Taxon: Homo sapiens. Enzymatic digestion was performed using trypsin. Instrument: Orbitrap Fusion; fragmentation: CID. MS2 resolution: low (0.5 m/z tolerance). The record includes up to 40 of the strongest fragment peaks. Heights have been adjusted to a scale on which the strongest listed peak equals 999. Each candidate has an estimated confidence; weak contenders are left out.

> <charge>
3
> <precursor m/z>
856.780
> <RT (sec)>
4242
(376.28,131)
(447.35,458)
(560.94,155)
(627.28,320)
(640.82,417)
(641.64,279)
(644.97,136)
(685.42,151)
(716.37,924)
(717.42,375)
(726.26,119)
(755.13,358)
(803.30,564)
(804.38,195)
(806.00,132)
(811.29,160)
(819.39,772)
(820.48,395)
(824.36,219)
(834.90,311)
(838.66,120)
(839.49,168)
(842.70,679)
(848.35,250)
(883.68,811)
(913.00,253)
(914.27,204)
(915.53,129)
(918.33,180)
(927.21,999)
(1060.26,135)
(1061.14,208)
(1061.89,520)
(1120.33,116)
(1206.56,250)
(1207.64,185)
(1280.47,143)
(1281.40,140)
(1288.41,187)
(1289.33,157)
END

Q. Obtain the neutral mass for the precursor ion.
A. Mass (neutral) 2567.318 Da, computed as (m/z − 1.00728) × 3.

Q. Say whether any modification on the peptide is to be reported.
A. Yes. Modification(s): a TMT 6/10/11-plex tag on the N-terminus, a TMT 6/10/11-plex tag on K2, carbamidomethylation on C3, carbamidomethylation on C6 and a TMT 6/10/11-plex tag on K16.

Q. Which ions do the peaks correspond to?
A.
* 376.28 = y1 +K[TMT6plex]
* 447.35 = y2 +A
* 716.37 = y5 +PGD
* 803.30 = y6 +S
* 1060.26 = y8 +EQ
* 1288.41 = y10 +PM
* 644.97 = y10 2+
* 560.94 = b5 2+
* 1280.47 = b6 +C[Carbamidomethyl]
* 640.82 = b6 2+
* 755.13 = b8 2+ +PM
* 819.39 = b9 2+ +E
* 883.68 = b10 2+ +Q
* 927.21 = b11 2+ +S
* 1061.89 = b14 2+ +PGD
* 918.33 = b11-NH3 2+ or b11-H2O 2+
* 717.42 = y5 isotope
* 804.38 = y6 isotope
* 1281.40 = b6 isotope
* 1289.33 = y10 isotope

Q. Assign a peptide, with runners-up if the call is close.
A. [TMT6plex]-LK[TMT6plex]C[Carbamidomethyl]PYC[Carbamidomethyl]PMEQSPGDAK[TMT6plex]
Match probability: 99%
Other candidates: nothing close

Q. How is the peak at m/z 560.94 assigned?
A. The ion observed at m/z 560.94 is b5 2+. It represents the first 5 residues (LKCPY), charge 2+.